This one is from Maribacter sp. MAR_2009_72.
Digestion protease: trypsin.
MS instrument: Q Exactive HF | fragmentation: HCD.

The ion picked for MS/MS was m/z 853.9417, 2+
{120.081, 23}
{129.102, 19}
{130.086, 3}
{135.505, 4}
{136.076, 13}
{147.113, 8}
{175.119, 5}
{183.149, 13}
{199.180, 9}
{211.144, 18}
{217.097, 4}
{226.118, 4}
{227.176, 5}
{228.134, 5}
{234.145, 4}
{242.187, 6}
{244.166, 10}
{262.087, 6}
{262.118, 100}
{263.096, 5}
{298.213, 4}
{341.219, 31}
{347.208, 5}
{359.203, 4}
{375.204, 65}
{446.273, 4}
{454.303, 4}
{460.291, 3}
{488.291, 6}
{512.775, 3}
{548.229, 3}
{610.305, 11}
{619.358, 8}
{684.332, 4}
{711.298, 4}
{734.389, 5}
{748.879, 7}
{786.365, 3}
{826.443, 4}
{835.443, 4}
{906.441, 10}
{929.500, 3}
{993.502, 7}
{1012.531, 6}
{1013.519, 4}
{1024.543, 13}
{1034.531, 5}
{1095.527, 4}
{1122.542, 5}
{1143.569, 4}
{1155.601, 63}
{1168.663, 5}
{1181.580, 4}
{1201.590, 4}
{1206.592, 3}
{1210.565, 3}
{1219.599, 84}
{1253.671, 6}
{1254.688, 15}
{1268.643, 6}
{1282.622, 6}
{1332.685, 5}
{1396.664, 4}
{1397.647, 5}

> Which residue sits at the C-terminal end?
R (arginine).

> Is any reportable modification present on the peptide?
Yes. To be listed: oxidation on M10.

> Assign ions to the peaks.
120.081 F immonium, 175.119 y1, 183.149 int(IP-28), 199.180 int(II-28), 211.144 int(IP), 227.176 int(II), 228.134 int(NI), 262.118 b2, 341.219 int(NII), 347.208 a3, 375.204 b3, 446.273 y4, 460.291 a4, 488.291 b4, 610.305 y11^2, 835.443 y7, 929.500 y9-64, 993.502 y9, 1122.542 y10, 1155.601 y11-64, 1201.590 y11-18, 1219.599 y11, 1332.685 y12

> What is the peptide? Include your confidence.
FNIIPESAEM[Oxidation]IGTIR
Confidence: very high, 99%
Competing matches: none in contention